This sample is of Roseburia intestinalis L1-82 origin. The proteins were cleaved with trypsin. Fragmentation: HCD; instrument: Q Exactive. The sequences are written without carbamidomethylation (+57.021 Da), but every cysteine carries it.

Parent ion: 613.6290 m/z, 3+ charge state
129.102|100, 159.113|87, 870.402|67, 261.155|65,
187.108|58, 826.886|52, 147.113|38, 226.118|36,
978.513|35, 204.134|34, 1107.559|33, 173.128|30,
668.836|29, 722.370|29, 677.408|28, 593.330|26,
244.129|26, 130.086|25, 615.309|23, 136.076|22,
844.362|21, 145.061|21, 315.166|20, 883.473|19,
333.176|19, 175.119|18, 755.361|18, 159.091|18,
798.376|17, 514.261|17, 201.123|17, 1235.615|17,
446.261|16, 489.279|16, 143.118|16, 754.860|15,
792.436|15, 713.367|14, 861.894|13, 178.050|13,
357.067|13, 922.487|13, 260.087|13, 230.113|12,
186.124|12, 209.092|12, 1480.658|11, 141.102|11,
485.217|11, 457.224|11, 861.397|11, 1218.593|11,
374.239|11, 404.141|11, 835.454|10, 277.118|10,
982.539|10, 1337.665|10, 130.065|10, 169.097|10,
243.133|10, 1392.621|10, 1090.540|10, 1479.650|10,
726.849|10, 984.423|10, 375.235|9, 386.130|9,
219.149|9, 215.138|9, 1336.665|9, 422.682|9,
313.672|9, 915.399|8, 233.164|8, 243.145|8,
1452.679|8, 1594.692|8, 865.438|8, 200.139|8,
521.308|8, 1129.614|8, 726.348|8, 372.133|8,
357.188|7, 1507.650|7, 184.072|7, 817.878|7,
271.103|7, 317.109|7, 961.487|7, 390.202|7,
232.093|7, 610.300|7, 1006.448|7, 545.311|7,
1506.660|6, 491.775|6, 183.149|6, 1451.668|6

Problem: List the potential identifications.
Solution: VSGSGDTQEWDRFLNK 0.99

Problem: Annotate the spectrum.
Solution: 129.102 (y1-H2O), 130.086 (y1-NH3), 145.061 (internal SG), 147.113 (y1), 159.091 (immonium W), 159.113 (a2), 169.097 (b2-H2O), 187.108 (b2), 226.118 (b3-H2O), 230.113 (internal TQ), 232.093 (internal SGS), 243.145 (y2-H2O), 244.129 (b3), 260.087 (internal SGD), 261.155 (y2), 317.109 (internal GSGD), 374.239 (y3), 521.308 (y4), 668.836 (y10^2), 677.408 (y5), 726.348 (y11^2), 726.849 (y11^2 13C), 754.860 (y12^2), 755.361 (y12^2 13C), 792.436 (y6), 798.376 (y13^2), 817.878 (y14-H2O^2), 826.886 (y14^2), 861.397 (y15-H2O^2), 861.894 (y15-NH3^2), 870.402 (y15^2), 961.487 (y7-NH3), 978.513 (y7), 1090.540 (y8-NH3), 1107.559 (y8), 1218.593 (y9-NH3), 1235.615 (y9), 1336.665 (y10), 1337.665 (y10 13C)
Probable co-eluting peptide: M[Oxidation]SHISTGGGASLEFLEGK, 3+, precursor 612.97. Ions: 204.134 (y2), 333.176 (y3), 372.133 (b3), 446.261 (y4), 485.217 (b4), 593.330 (y5), 722.370 (y6), 835.454 (y7), 844.362 (b9), 915.399 (b10), 922.487 (y8)